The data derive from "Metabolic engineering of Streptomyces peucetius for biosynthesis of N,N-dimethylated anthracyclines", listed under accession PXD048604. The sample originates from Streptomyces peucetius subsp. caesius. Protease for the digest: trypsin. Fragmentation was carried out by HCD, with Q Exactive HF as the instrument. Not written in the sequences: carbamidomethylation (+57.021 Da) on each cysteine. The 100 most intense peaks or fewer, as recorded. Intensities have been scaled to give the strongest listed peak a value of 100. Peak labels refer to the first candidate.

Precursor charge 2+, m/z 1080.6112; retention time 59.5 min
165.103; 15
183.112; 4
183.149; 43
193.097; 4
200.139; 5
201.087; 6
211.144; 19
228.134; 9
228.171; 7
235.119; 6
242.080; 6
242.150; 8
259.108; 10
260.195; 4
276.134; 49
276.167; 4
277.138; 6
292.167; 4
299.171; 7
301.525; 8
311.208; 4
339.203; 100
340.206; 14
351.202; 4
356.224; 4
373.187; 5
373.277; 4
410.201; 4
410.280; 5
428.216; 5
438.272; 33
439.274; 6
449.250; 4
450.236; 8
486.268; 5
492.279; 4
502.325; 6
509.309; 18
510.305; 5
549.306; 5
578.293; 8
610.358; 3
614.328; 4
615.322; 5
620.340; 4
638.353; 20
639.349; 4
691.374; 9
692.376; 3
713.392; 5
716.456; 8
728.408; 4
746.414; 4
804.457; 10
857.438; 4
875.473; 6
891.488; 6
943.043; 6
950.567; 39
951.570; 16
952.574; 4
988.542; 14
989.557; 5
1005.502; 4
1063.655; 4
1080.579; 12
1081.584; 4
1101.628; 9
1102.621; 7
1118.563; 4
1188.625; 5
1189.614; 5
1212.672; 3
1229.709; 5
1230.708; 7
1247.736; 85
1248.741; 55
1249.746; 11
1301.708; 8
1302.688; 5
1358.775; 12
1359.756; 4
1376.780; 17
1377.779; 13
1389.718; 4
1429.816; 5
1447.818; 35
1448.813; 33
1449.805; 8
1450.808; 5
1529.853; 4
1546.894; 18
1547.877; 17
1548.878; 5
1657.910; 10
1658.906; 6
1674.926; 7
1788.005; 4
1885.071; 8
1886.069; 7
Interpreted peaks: 260.195 [y2+ +LK]; 373.277 [y3+ +I]; 502.325 [y4+ +E]; 716.456 [y6+ +TI]; 950.567 [y8+ +PH]; 1063.655 [y9+ +L]; 1247.736 [y11+ +PS]; 1376.780 [y12+ +E]; 1447.818 [y13+ +A]; 1546.894 [y14+ +V]; 1674.926 [y15+ +Q]; 1788.005 [y16+ +I]; 1885.071 [y17+ +P]; 943.043 [y17++]; 276.134 [b2+ +FQ]; 373.187 [b3+ +P]; 486.268 [b4+ +I]; 614.328 [b5+ +Q]; 713.392 [b6+ +V]; 1229.709 [y11-H2O+]; 1230.708 [y11-NH3+]; 1358.775 [y12-H2O+]; 1359.756 [y12-NH3+]; 1429.816 [y13-H2O+]; 1529.853 [y14-NH3+]; 1657.910 [y15-NH3+]; 259.108 [b2-NH3+]; 299.171 [internal-QVA]; 339.203 [internal-QPI]; 428.216 [internal-QVAE]; 438.272 [internal-PIQV]; 449.250 [internal-LPHT]; 509.309 [internal-PIQVA]; 578.293 [internal-PHTIE]; 638.353 [internal-PIQVAE]; 691.374 [internal-PHTIEI]; 277.138 [b2+ M+1]; 340.206 [internal-QPI M+1]; 439.274 [internal-PIQV M+1]; 692.376 [internal-PHTIEI M+1]; 951.570 [y8+ M+1]; 952.574 [y8+ M+2]; 1248.741 [y11+ M+1]; 1249.746 [y11+ M+2]; 1377.779 [y12+ M+1]; 1448.813 [y13+ M+1]; 1449.805 [y13+ M+2]; 1450.808 [y13+ M+3]; 1658.906 [y15-NH3+ M+1]; 1886.069 [y17+ M+1]
Match: FQPIQVAEPSLPHTIEILK
Confidence in the match: confident, 99%
Elemental formula: C101H162N24O28; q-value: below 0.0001; Order taken from the database: F1-Q2, P9-S10, P12-H13, T14-I15, L18-K19